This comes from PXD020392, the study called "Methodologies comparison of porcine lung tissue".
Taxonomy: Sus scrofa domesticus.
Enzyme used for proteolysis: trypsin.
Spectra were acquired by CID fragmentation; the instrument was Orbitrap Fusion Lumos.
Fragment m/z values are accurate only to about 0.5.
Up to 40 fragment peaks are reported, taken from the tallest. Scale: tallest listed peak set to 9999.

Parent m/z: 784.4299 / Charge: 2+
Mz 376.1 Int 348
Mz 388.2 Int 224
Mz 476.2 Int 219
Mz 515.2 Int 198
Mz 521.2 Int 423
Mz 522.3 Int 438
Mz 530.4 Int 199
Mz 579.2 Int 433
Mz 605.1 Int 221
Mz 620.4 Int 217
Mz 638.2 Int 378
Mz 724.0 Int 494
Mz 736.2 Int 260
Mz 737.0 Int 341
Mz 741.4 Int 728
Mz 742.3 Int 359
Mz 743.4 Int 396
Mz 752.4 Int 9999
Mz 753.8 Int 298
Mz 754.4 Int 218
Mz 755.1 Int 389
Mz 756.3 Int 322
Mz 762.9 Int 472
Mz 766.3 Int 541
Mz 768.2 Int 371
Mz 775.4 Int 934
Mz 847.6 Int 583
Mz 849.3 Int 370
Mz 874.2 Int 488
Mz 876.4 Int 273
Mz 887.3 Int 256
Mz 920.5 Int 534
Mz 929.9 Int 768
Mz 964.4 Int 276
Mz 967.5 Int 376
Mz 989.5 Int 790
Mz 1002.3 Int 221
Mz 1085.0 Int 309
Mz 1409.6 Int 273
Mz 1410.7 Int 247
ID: [TMT6plex]-SM[Oxidation]DINLWSK[TMT6plex]
Match confidence: fairly high, 90%
Close rivals: none close
Explained intensity: 11%
Bond coverage: 3 of 8
Order not fixed by the main ion series: S1-D3, N5-S8
Peak annotations:
Mz 376.1 Int 348 y1
Mz 388.2 Int 224 ?
Mz 476.2 Int 219 ?
Mz 515.2 Int 198 ?
Mz 521.2 Int 423 ?
Mz 522.3 Int 438 ?
Mz 530.4 Int 199 ?
Mz 579.2 Int 433 b3
Mz 605.1 Int 221 ?
Mz 620.4 Int 217 ?
Mz 638.2 Int 378 ?
Mz 724.0 Int 494 ?
Mz 736.2 Int 260 ?
Mz 737.0 Int 341 ?
Mz 741.4 Int 728 ?
Mz 742.3 Int 359 ?
Mz 743.4 Int 396 ?
Mz 752.4 Int 9999 ?
Mz 753.8 Int 298 ?
Mz 754.4 Int 218 ?
Mz 755.1 Int 389 ?
Mz 756.3 Int 322 ?
Mz 762.9 Int 472 ?
Mz 766.3 Int 541 ?
Mz 768.2 Int 371 ?
Mz 775.4 Int 934 precursor-18^2
Mz 847.6 Int 583 ?
Mz 849.3 Int 370 ?
Mz 874.2 Int 488 ?
Mz 876.4 Int 273 y5
Mz 887.3 Int 256 ?
Mz 920.5 Int 534 ?
Mz 929.9 Int 768 ?
Mz 964.4 Int 276 ?
Mz 967.5 Int 376 ?
Mz 989.5 Int 790 y6
Mz 1002.3 Int 221 ?
Mz 1085.0 Int 309 ?
Mz 1409.6 Int 273 ?
Mz 1410.7 Int 247 ?